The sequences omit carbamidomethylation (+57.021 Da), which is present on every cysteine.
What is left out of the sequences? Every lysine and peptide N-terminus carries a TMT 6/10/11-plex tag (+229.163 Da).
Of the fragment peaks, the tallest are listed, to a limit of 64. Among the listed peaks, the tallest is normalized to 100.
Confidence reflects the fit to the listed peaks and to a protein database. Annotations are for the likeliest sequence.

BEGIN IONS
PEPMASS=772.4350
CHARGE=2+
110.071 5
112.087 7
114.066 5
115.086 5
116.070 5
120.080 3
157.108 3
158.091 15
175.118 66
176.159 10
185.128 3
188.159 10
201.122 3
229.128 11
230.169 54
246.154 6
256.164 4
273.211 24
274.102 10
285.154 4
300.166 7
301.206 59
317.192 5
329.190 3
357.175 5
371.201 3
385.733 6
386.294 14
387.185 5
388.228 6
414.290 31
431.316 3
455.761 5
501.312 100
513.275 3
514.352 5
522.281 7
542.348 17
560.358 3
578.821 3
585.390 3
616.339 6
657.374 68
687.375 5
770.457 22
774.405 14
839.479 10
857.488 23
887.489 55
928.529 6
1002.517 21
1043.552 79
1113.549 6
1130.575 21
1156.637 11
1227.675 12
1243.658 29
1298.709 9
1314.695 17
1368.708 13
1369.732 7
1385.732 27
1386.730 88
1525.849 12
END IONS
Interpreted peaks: 175.118 (y1); 246.154 (y2); 317.192 (y3); 388.228 (y4); 501.312 (y5); 616.339 (y6); 687.375 (y7); 774.405 (y8); 887.489 (y9); 1002.517 (y10); 1130.575 (y11); 1243.658 (y12); 301.206 (b1); 414.290 (b2); 542.348 (b3); 657.374 (b4); 770.457 (b5); 857.488 (b6); 928.529 (b7); 1043.552 (b8); 1156.637 (b9); 1227.675 (b10); 1298.709 (b11); 157.108 (y1-18); 158.091 (y1-17); 229.128 (y2-17); 300.166 (y3-17); 371.201 (y4-17); 1113.549 (y11-17); 839.479 (b6-18); 273.211 (a1); 386.294 (a2); 514.352 (a3); 185.128 (internal-LA); 201.122 (internal-LS); 256.164 (internal-LAA); 274.102 (internal-SAD); 357.175 (internal-LQD); 387.185 (internal-DLSA); 112.087 (Imm-R-17); 230.169 (whole tag)
Likeliest peptide: ALQDLSADLAAAR (confidence 99%)
Molecular formula: C63[13C]4H115N18[15N]O22
Calculated monoisotopic mass: 1542.8569 Da
Backbone bonds with an ion: 12 of 12
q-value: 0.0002
Source protein: FERM domain-containing protein (NEMVEDRAFT_v1g247943, A7SXF9)
Residues: 525-537
Order not shown by the fragments: none

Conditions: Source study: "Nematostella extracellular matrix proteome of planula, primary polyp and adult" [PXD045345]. The sample under study is from Nematostella vectensis. Sample conditions: material: decellularized mesoglea (extracellular matrix). The proteins were cleaved with trypsin. Instrument for these spectra: Q Exactive.